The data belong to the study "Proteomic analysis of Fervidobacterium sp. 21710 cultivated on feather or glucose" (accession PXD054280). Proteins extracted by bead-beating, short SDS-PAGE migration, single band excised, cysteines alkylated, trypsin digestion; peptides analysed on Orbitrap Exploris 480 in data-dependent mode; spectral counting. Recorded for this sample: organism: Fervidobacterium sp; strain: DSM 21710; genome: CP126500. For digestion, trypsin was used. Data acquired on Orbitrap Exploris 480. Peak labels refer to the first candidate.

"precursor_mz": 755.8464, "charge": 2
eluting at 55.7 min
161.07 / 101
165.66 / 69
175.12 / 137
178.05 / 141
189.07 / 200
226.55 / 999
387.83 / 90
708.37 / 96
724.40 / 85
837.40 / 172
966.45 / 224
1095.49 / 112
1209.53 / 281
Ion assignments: a2 (161.07), y1 (175.12), b2 (189.07), y5 (708.37), y7 (966.45), y8 (1095.49), y9 (1209.53)
Candidate: GMLNEEEQEYIR
Estimated confidence: secure
Mods: none | Elemental formula: C63H99N17O24S | Calculated mass: 1509.6770 Da | Bonds covered: 6 of 11 | Protein: Valine--tRNA ligase (valS, A0A172T2A4) | Location: 750-761 | Neutral mass: 1509.678 Da